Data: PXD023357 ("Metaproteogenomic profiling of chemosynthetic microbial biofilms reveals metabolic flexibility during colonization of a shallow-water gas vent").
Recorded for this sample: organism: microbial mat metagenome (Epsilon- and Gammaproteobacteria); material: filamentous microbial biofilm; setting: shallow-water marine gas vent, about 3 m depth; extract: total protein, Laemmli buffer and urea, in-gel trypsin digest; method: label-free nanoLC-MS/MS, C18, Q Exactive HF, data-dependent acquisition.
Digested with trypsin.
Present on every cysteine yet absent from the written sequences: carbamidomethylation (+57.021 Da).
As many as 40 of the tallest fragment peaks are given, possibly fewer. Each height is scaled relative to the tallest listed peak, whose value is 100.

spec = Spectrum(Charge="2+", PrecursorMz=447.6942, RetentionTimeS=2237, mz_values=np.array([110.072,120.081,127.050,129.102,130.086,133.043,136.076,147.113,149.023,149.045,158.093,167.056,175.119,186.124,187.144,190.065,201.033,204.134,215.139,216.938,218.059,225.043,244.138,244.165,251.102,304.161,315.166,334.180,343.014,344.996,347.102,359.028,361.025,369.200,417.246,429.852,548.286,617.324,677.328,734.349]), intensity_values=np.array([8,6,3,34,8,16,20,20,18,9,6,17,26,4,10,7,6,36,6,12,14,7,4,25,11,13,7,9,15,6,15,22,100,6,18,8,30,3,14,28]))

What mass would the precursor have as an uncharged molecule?
By the relation M = (m/z − 1.00728) × 2, M is 893.374 Da.

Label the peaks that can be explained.
548.286 → y4
734.349 → y6
175.119 → y1
417.246 → y3
133.043 → a1
347.102 → b3
677.328 → y5
218.059 → b2
304.161 → y2
190.065 → a2
158.093 → y1-17

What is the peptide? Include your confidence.
- CGEMIER: very high, 99%